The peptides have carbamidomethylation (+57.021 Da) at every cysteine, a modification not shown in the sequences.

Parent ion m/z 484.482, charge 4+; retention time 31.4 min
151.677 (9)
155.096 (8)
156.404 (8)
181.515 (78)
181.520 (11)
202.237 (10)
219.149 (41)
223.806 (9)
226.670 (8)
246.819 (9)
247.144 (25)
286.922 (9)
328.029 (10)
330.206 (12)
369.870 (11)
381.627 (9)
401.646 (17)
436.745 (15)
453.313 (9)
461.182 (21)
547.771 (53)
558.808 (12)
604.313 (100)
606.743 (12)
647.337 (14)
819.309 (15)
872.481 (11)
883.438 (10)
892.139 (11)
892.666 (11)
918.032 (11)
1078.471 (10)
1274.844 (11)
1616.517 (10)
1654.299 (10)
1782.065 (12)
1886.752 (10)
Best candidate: SAHM[Oxidation]DFNFPPKEGSGVAK
Probability correct: 0.60
Close rivals: something else 0.40
Measured neutral mass: 1933.899 Da
Fragment matches: 647.337: y7, 872.481: y9, 436.745: y9++, 558.808: y11++, 819.309: b7, 401.646: b7-NH3++

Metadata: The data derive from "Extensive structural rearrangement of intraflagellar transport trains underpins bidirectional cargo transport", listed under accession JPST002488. This one is from Chlamydomonas reinhardtii. Deciliated cilia cross-linked in situ with 1 mM DSSO, acetone precipitated, reduced, alkylated, digested with trypsin/LysC, C18 desalted, fractionated by Superdex 30 size exclusion chromatography; Orbitrap Eclipse LC-MS with FAIMS at several compensation voltages. Conditions of this sample: strain: CC-4422 (dhc1b-3, mt+); genotype: dhc1b-3 temperature-sensitive dynein-2 heavy chain mutant; material: cilia; treatment: 34 °C for 10 hours, in situ DSSO cross-linking; medium: Tris-acetate-phosphate (TAP); extract: DSSO cross-linked peptides, size exclusion chromatography fraction; fraction: SEC C4. Protease used: trypsin. Instrument: Orbitrap Eclipse.